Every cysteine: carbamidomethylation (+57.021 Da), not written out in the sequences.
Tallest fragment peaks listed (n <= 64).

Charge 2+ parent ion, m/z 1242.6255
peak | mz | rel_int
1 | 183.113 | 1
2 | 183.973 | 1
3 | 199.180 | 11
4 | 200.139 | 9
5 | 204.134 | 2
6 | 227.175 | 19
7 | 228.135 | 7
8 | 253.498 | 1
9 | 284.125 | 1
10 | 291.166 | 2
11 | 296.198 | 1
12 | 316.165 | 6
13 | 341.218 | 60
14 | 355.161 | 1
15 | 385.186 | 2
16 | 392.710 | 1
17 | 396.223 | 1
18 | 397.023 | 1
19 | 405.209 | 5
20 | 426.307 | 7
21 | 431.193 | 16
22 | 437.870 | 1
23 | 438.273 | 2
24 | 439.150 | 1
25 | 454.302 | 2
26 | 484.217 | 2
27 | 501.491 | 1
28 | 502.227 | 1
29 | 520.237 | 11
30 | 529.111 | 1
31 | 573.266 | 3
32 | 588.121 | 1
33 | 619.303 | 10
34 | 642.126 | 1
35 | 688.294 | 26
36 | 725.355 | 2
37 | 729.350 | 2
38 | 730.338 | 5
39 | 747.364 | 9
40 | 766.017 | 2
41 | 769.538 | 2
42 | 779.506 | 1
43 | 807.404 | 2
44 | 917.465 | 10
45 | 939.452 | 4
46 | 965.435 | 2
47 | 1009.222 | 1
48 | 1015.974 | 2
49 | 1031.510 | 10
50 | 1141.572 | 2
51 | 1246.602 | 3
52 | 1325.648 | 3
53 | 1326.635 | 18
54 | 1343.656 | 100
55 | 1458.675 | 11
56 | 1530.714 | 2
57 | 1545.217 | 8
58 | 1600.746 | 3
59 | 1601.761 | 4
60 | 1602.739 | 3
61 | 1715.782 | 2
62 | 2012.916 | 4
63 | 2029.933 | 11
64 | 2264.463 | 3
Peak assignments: 204.13 is y2 +GK, 291.17 is y3 +S, 405.21 is y4 +N, 520.24 is y5 +D, 619.30 is y6 +V, 747.36 is y7 +Q, 917.47 is y9 +GL, 1031.51 is y10 +N, 1246.60 is y12 +SQ, 1343.66 is y13 +P, 1458.68 is y14 +D, 1600.75 is y16 +AA, 1715.78 is y17 +D, 1015.97 is y20++ +PAF, 227.18 is b2 +LL, 341.22 is b3 +N, 454.30 is b4 +I, 502.23 is y5-H2O, 729.35 is y7-H2O, 730.34 is y7-NH3, 1326.64 is y13-NH3, 2012.92 is y20-H2O, 199.18 is a2, 426.31 is a4, 200.14 is internal LN-CO, 228.14 is internal LN, 284.13 is internal ADP, 316.17 is internal PAF, 355.16 is internal AADP, 396.22 is internal NIPA, 431.19 is internal PAFD, 438.27 is internal LNIP, 484.22 is internal PSQNG, 573.27 is internal PAFDAA, 1601.76 is y16 13C
What it could be: {"LLNIPAFDAADPSQNGLQVDNSGK": "99%"}
PTMs: none; Theoretical neutral mass: 2483.2292 Da; Cleavages seen: 16 of 23; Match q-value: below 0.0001; From protein: GTP cyclohydrolase 1 type 2 homolog (FUT82_16400, A0A0B7GUD7); Protein positions: 13-36; Stretches of unproven order: P5-F7, S13-Q14, G16-L17, G23-K24

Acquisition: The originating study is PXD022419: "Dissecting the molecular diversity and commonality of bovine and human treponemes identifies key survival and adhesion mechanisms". Sample details: organism: Treponema phagedenis; material: cell pellet. The digesting enzyme was trypsin. Acquisition was done on Q Exactive.